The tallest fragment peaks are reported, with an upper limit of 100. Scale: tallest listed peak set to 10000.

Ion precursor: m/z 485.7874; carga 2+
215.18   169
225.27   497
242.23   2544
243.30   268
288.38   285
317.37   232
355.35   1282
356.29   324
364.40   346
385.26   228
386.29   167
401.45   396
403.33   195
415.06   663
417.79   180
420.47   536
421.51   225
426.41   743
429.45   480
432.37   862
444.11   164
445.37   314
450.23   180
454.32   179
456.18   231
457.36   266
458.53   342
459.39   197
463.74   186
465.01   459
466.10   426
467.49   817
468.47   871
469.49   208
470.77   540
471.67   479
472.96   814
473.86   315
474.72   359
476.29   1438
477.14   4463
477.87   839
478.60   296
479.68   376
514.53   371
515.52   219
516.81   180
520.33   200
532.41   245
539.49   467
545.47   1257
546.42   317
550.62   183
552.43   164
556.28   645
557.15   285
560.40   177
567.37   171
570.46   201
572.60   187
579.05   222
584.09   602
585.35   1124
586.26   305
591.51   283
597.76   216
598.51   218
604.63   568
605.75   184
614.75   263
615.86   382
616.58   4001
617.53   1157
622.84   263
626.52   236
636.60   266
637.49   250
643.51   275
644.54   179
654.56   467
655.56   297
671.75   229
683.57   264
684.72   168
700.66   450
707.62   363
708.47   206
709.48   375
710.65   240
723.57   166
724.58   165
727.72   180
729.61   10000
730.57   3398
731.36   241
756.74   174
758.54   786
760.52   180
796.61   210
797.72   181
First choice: IQIALDAAR
How sure: almost certain, 99%
Molecular formula: C42H75N13O13 | Theoretical neutral mass: 969.5607 Da | Error: -0.5 ppm | Share of listed intensity explained: 55% | Cleavages seen: 6 of 8 | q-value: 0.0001 | Order not fixed by the main ion series: I1-Q2
Marked peaks: 317.37 -> y3, 432.37 -> y4, 545.47 -> y5, 616.58 -> y6, 729.61 -> y7, 242.23 -> b2, 355.35 -> b3, 426.41 -> b4, 539.49 -> b5, 654.56 -> b6, 796.61 -> b8, 598.51 -> y6-H2O, 225.27 -> b2-NH3, 636.60 -> b6-H2O, 707.62 -> b7-H2O, 477.14 -> p-H2O++, 356.29 -> b3 iso1, 546.42 -> y5 iso1, 617.53 -> y6 iso1, 730.57 -> y7 iso1

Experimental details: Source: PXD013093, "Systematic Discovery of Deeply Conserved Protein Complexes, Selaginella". The analysed material came from Selaginella moellendorffii. Conditions of this sample: run type: fraction series; material: green tissue; extract: native protein extract, size exclusion chromatography; fraction: SEC fraction 20. Protease for the digest: trypsin. Data acquired on Orbitrap Fusion Lumos. Expect fragment mass errors of up to 0.5 m/z.